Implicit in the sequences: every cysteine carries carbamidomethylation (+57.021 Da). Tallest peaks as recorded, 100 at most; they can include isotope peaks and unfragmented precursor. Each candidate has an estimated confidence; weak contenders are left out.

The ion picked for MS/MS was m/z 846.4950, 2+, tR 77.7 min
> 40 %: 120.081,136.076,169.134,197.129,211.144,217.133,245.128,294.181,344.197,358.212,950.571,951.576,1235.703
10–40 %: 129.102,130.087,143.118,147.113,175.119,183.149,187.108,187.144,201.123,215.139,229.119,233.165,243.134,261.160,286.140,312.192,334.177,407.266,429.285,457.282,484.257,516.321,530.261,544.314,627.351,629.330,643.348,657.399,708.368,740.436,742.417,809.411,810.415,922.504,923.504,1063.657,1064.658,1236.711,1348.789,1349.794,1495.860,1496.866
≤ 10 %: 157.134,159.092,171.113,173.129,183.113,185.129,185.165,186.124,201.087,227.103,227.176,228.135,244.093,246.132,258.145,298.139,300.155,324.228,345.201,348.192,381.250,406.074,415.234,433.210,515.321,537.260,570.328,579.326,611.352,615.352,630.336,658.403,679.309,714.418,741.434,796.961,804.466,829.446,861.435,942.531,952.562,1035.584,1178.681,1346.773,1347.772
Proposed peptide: VPFLGDIPILGYLFK
Conf.: very high, 99%
Mods: none
Monoisotopic mass: 1690.9698 Da
Cleavages seen: 13 of 14
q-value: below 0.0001
Protein's organism: Aliivibrio salmonicida
Order not fixed by the main ion series: P8-I9
Assignments: 147.113 y1, 294.181 y2, 407.266 y3, 570.328 y4, 627.351 y5, 740.436 y6, 950.571 y8, 1063.657 y9, 1178.681 y10, 1235.703 y11, 1348.789 y12, 1495.860 y13, 796.961 y14++, 197.129 b2, 344.197 b3, 457.282 b4, 629.330 b6, 742.417 b7, 129.102 y1-H2O, 130.087 y1-NH3, 169.134 a2, 429.285 a4, 714.418 a7, 143.118 internal LG-CO, 171.113 internal LG, 183.149 internal IP-CO, 201.123 internal DI-CO, 211.144 internal IP, 217.133 internal PF-CO, 227.176 internal IL, 229.119 internal DI, 233.165 internal FL-CO, 245.128 internal PF, 261.160 internal FL, 286.140 internal LGD, 324.228 internal IPI, 334.177 internal LGY, 358.212 internal PFL, 381.250 internal PILG, 415.234 internal PFLG, 433.210 internal FLGD, 530.261 internal PFLGD, 544.314 internal PILGY, 643.348 internal PFLGDI, 657.399 internal PILGYL, 120.081 imm. F, 136.076 imm. Y, 246.132 internal PF M+1, 345.201 b3 M+1, 630.336 b6 M+1, 658.403 internal PILGYL M+1, 741.434 y6 M+1, 951.576 y8 M+1, 1064.658 y9 M+1, 1236.711 y11 M+1, 1349.794 y12 M+1, 1496.866 y13 M+1

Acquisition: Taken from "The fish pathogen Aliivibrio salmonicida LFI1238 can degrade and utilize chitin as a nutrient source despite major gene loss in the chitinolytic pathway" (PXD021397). The sample originates from Aliivibrio salmonicida LFI1238. Recorded for this sample: strain: LFI1238; medium: minimal medium with 1% beta-chitin as sole carbon source; time: mid-exponential phase. Cleavage enzyme: trypsin. Spectra were acquired by HCD fragmentation; the instrument was Q Exactive.